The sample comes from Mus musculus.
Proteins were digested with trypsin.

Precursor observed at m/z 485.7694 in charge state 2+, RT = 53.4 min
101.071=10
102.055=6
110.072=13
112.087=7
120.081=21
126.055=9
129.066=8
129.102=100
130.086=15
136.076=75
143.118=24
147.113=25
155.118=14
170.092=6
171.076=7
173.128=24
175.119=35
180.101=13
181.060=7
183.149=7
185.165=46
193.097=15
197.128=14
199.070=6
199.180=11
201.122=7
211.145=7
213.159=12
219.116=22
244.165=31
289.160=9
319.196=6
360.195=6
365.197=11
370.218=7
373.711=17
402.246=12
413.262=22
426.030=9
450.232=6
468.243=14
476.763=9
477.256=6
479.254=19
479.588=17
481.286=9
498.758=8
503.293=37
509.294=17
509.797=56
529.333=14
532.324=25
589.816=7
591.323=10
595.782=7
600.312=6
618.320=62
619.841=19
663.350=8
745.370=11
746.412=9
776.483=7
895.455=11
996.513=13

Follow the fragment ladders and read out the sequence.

The neutral mass is 969.524 Da for the 2+ precursor at m/z 485.7694.

In the y series, reading runs from the C-terminus and begins at water plus a proton (19.018):
y1 175.119: +156.101 = R
y2 289.160: +114.041 = N
y3 402.246: +113.086 = L/I
y4 503.293: +101.047 = T
y5 618.320: +115.027 = D
y6 746.412: +128.092 = K
Remaining mass between the last y ion and MH+: 224.12 = a stretch that the mass alone does not identify

So far the sequence reads [224.12]KDTLNR, with masses in place of the unread parts. L stands for leucine or isoleucine, which have the same mass.

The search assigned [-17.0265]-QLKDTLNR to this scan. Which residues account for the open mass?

224.12: [-17.0265]-QL, 224.116 by calculation
Whole peptide: calculated 969.524 Da, measured 969.524.

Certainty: 99%
Explained peaks:
ion	m/z
y1 +R	175.119
y2 +N	289.160
y3 +L	402.246
y4 +T	503.293
y5 +D	618.320
y6 +K	746.412
y6++	373.711
b4	468.243
y5-H2O	600.312
y6-NH3++	365.197
b4-H2O	450.232
a2	197.128
p-H2O++	476.763
p-NH3++	477.256
Imm-Q	101.071
Imm-R-NH3	112.087